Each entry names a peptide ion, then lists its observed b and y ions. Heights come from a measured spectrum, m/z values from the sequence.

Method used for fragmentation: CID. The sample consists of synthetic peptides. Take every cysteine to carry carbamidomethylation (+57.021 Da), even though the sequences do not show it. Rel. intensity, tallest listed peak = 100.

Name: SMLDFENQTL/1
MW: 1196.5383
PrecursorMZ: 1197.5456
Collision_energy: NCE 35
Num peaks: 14
332.164 1 b3
361.208 1 y3
447.191 3 b4
475.251 6 y4
594.259 6 b5
604.294 6 y5
723.302 21 b6
751.362 13 y6
837.345 24 b7
866.389 8 y7
965.403 91 b8
979.473 17 y8
1066.451 100 b9
1110.514 1 y9

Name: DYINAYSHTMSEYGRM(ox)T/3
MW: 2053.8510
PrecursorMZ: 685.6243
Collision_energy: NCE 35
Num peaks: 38
212.105 1 y3++
267.101 3 y2
279.098 19 b2
322.147 10 y5++
386.668 2 y6++
392.182 11 b3
423.202 9 y3
430.184 16 y7++
480.223 55 y4
482.712 5 b8++
506.225 6 b4
533.235 17 b9++
577.262 36 b5
598.756 80 b10++
614.758 12 y10++
643.287 57 y5
706.793 36 b12++
739.806 46 y12++
740.325 46 b6
772.329 19 y6
775.324 29 y13++
788.325 73 b13++
816.835 11 b14++
827.357 4 b7
832.346 100 y14++
859.361 67 y7
888.888 85 y15++
894.886 18 b15++
964.416 4 b8
968.404 45 b16++
970.419 4 y16++
990.402 2 y8
1065.464 14 b9
1091.450 1 y9
1196.504 19 b10
1283.536 2 b11
1412.579 7 b12
1575.642 1 b13

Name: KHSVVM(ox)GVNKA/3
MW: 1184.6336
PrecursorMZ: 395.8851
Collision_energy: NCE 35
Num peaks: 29
177.100 1 b3++
216.134 1 y4++
218.150 2 y2
226.634 3 b4++
244.645 3 y5++
266.161 5 b2
276.169 10 b5++
318.163 100 y6++
332.193 17 y3
349.686 21 b6++
353.193 5 b3
367.697 19 y7++
378.197 19 b7++
417.231 5 y8++
427.731 9 b8++
431.261 5 y4
452.262 12 b4
460.747 5 y9++
484.753 12 b9++
488.283 49 y5
529.277 13 y10++
548.800 11 b10++
551.330 15 b5
635.318 20 y6
698.365 2 b6
734.387 2 y7
755.387 1 b7
854.455 1 b8
968.498 1 b9

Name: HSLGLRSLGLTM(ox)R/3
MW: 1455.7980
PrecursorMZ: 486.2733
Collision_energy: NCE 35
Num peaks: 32
169.595 1 b3++
175.119 3 y1
198.106 1 b4++
212.105 1 y3++
225.098 15 b2
268.647 1 y4++
297.157 1 y5++
322.154 1 y2
332.698 5 b6++
338.182 3 b3
353.699 2 y6++
376.214 1 b7++
395.204 1 b4
397.215 1 y7++
423.202 4 y3
432.756 6 b8++
461.267 4 b9++
508.288 2 b5
517.809 3 b10++
531.808 1 y9++
536.286 2 y4
560.319 20 y10++
568.333 2 b11++
593.308 6 y5
616.861 64 y11++
660.377 100 y12++
664.389 1 b6
706.392 1 y6
751.421 1 b7
793.424 3 y7
864.505 1 b8
921.526 1 b9

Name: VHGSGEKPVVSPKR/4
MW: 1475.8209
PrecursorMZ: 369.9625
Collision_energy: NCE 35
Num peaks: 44
152.111 1 y2++
163.104 1 y4+++
175.119 6 y1
191.098 1 b4++
196.127 1 y5+++
200.637 9 y3++
219.608 1 b5++
229.150 2 y6+++
232.454 1 b7+++
237.135 26 b2
244.153 5 y4++
261.501 12 y7+++
264.805 1 b8+++
284.130 2 b6++
294.156 3 b3
303.214 4 y2
304.199 3 y8+++
343.221 12 y6++
347.213 4 y9+++
348.177 7 b7++
359.861 2 b11+++
381.188 1 b4
391.748 42 y7++
392.212 17 b12+++
396.704 4 b8++
400.267 10 y3
414.238 100 y12+++
434.910 2 b13+++
438.210 3 b5
446.238 8 b9++
459.925 65 y13+++
487.299 10 y4
495.772 10 b10++
520.317 1 y9++
539.288 3 b11++
548.827 4 y10++
567.252 13 b6
586.367 8 y5
592.343 1 y11++
620.854 2 y12++
651.862 1 b13++
685.436 1 y6
695.347 2 b7
782.488 1 y7

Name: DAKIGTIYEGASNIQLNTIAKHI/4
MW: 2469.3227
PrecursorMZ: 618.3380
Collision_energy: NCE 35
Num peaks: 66
187.071 1 b2
194.464 1 y5+++
199.132 1 y3++
228.146 1 y6+++
243.140 1 b5++
266.161 1 y7+++
269.161 1 y2
291.192 1 y5++
315.166 2 b3
350.205 2 b7++
384.236 1 y10+++
397.256 1 y3
398.737 1 y7++
428.250 2 b4
431.737 6 b8++
451.261 1 y12+++
455.279 1 y8++
468.293 1 y4
485.272 1 b5
493.947 1 y14+++
496.258 9 b9++
519.309 4 y9++
524.769 5 b10++
536.962 5 y15+++
560.288 4 b11++
575.851 6 y10++
581.377 3 y5
586.320 6 b6
591.316 33 y16+++
629.011 1 y17+++
632.872 3 y11++
662.693 1 y18+++
676.388 19 y12++
681.701 4 y19+++
682.425 4 y6
699.404 24 b7
711.907 15 y13++
717.367 1 b14++
719.395 2 y20+++
734.730 1 b21+++
740.418 100 y14++
762.094 3 y21+++
780.417 1 b22+++
781.396 1 b15++
785.773 1 y22+++
796.468 7 y7
804.939 43 y15++
837.938 1 b16++
862.467 9 b8
886.471 16 y16++
909.552 1 y8
943.013 1 y17++
945.484 1 b18++
991.509 1 b9
993.536 1 y18++
1022.047 1 y19++
1037.544 1 b20++
1037.610 1 y9
1048.531 1 b10
1078.589 1 y20++
1101.592 1 b21++
1119.568 1 b11
1150.694 1 y10
1170.121 1 b22++
1206.600 1 b12
1320.643 1 b13

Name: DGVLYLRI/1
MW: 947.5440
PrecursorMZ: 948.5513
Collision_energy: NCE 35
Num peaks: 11
272.124 1 b3
288.203 1 y2
385.208 1 b4
401.287 1 y3
548.271 2 b5
564.350 1 y4
661.356 1 b6
677.434 1 y5
776.503 1 y6
817.457 6 b7
833.524 100 y7

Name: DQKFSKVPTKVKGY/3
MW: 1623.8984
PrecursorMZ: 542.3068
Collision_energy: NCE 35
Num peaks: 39
182.081 4 y1
184.102 1 y3++
239.103 9 y2
244.093 15 b2
260.132 1 b4++
348.208 2 y6++
367.198 10 y3
367.695 10 b6++
372.188 3 b3
396.734 100 y7++
417.229 30 b7++
446.269 23 y8++
465.756 1 b8++
466.266 10 y4
510.316 9 y9++
516.280 12 b9++
519.256 13 b4
553.832 9 y10++
580.327 3 b10++
594.361 12 y5
606.288 5 b5
627.366 93 y11++
629.861 7 b11++
691.414 93 y12++
693.909 17 b12++
695.409 17 y6
722.420 12 b13++
734.383 17 b6
755.443 2 y13++
792.461 98 y7
833.452 34 b7
891.530 6 y8
930.504 1 b8
1019.625 1 y9
1031.552 1 b9
1106.657 1 y10
1159.647 1 b10
1253.725 1 y11
1258.715 1 b11

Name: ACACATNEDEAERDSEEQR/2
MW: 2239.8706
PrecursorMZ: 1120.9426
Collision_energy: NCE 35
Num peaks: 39
432.220 16 y3
463.143 4 b4
534.180 4 b5
560.255 3 y9++
561.263 4 y4
624.776 22 y10++
635.228 3 b6
648.295 100 y5
682.290 5 y11++
746.811 12 y12++
749.271 2 b7
763.322 24 y6
797.299 1 b14++
803.832 5 y13++
854.356 6 y14++
878.313 8 b8
889.875 11 y15++
905.336 1 b16++
919.423 18 y7
969.857 4 b17++
969.890 4 y16++
993.340 21 b9
1005.409 20 y17++
1048.465 2 y8
1085.424 6 y18++
1119.503 1 y9
1248.545 76 y10
1322.462 5 b12
1363.572 11 y11
1478.563 11 b13
1492.615 1 y12
1593.590 92 b14
1606.658 1 y13
1680.622 3 b15
1707.705 1 y14
1778.742 1 y15
1809.665 17 b16
1938.708 38 b17
1938.773 38 y16